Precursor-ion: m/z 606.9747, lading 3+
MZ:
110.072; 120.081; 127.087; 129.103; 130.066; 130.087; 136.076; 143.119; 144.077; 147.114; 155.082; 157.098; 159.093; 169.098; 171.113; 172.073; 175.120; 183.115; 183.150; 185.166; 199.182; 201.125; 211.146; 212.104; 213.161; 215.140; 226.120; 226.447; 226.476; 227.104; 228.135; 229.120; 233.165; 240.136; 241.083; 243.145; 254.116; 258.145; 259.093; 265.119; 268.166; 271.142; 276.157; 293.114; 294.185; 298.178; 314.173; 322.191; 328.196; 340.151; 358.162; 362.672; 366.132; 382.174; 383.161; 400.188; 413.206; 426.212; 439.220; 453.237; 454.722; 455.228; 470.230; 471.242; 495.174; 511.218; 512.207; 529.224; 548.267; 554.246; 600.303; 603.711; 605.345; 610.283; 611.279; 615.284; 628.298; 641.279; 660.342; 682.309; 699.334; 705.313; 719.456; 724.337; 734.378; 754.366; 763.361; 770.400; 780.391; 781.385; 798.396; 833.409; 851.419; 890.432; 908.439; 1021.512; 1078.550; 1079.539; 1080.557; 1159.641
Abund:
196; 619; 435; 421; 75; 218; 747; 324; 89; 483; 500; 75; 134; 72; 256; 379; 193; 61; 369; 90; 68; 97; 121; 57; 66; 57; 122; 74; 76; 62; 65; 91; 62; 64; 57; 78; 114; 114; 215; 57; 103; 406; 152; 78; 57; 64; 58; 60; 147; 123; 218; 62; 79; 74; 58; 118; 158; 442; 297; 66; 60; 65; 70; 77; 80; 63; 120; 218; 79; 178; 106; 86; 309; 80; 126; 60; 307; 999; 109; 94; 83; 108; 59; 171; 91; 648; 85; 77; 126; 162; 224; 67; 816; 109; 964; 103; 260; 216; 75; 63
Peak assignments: 147.114 (y1 +K), 276.157 (y2 +E), 439.220 (y3 +Y), 554.246 (y4 +D), 641.279 (y5 +S), 754.366 (y6 +L), 851.419 (y7 +P), 426.212 (y7++), 908.439 (y8 +G), 454.722 (y8++), 1021.512 (y9 +L), 1078.550 (y10 +G), 172.073 (b2 +NG), 271.142 (b3 +V), 400.188 (b4 +E), 529.224 (b5 +E), 628.298 (b6 +V), 798.396 (b8 +LG), 129.103 (y1-H2O), 130.087 (y1-NH3), 258.145 (y2-H2O), 130.066 (y2-NH3++), 833.409 (y7-H2O), 890.432 (y8-H2O), 254.116 (b3-NH3), 382.174 (b4-H2O), 383.161 (b4-NH3), 511.218 (b5-H2O), 512.207 (b5-NH3), 610.283 (b6-H2O), 611.279 (b6-NH3), 780.391 (b8-H2O), 781.385 (b8-NH3), 144.077 (a2), 243.145 (a3), 600.303 (a6), 127.087 (int. GP-CO), 143.119 (int. LG-CO), 155.082 (int. GP), 157.098 (int. GV), 171.113 (int. LG), 183.115 (int. LS-H2O), 183.150 (int. PL-CO), 185.166 (int. VL-CO), 201.125 (int. LS), 211.146 (int. PL), 213.161 (int. VL), 228.135 (int. GLG), 229.120 (int. VE), 241.083 (int. EE-H2O), 259.093 (int. EE), 265.119 (int. YE-CO), 268.166 (int. LGP), 293.114 (int. YE), 298.178 (int. PLS), 340.151 (int. VEE-H2O), 358.162 (int. VEE), 366.132 (int. SDY), 413.206 (int. PLSD), 495.174 (int. SDYE), 705.313 (int. PLSDYE), 136.076 (Imm-Y), 455.228 (y8++ isotope)
Rank 1: NGVEEVLGLGPLSDYEK
Match probability: 0.99
Not ruled out: nothing close
Theoretical neutral mass: 1817.9047 Da; Precursor mass error: -1.3 ppm; Matched intensity: 77%; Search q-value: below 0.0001; Residues whose order the peaks leave open: N1-G2

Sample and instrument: Digestion protease: trypsin. These are HCD spectra.